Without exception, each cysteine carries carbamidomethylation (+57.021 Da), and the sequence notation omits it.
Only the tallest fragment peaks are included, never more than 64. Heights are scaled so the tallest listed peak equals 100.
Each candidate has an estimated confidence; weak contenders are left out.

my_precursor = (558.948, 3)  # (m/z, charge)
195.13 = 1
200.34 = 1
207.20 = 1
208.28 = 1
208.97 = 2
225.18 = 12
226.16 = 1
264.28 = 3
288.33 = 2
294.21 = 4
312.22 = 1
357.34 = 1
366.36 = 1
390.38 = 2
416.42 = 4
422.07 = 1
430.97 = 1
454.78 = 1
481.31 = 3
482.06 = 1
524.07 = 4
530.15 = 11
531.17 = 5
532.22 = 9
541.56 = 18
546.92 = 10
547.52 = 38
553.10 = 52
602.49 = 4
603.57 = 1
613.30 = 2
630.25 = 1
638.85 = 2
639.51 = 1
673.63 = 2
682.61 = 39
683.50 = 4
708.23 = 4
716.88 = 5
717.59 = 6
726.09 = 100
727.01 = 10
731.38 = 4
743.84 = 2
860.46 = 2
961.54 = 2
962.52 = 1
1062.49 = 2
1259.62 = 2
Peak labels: {"y3(2+)": 208.97, "b2": 225.18, "b3-H2O": 294.21, "y3": 416.42, "y8(2+)": 481.31, "y14(3+)": 530.15, "y9(2+)": 532.22, "prec-H2O(3+)": 553.10, "y5": 602.49, "y5 iso1": 603.57, "b6": 613.30, "y11(2+)": 638.85, "y12(2+)": 682.61, "y13-H2O(2+)": 716.88, "y13(2+)": 726.09, "y6": 731.38, "y7": 860.46, "y8": 961.54, "y8 iso1": 962.52, "b12": 1259.62}
Best candidate: SHSSTITTEEADKIR
Assignment confidence: very high
Mods: none | Formula: C68H115N21O28 | Calculated monoisotopic mass: 1673.8220 Da | Matched intensity: 67% | Bond coverage: 10 of 14 | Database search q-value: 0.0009 | Source protein: Translation initiation factor IF-2 (infB, B1XI09) | Location: 35-49

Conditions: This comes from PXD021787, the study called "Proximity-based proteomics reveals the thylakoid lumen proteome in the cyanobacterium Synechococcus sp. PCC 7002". Species listed for the study: Synechococcus sp. and Picosynechococcus sp. PCC 7002. Conditions of this sample: strain: PCC 7002; material: cells; medium: A+ medium, 37 °C, continuous light; treatment: biotin-phenol 2.5 mM 30 min then H2O2 10 mM 1 min (APEX2 labelling); extract: streptavidin enrichment of biotinylated proteins, on-bead trypsin digest. Peptides were produced with trypsin as the protease. Analysis was carried out on Q Exactive HF-X. Fragment tolerance: 0.5 m/z.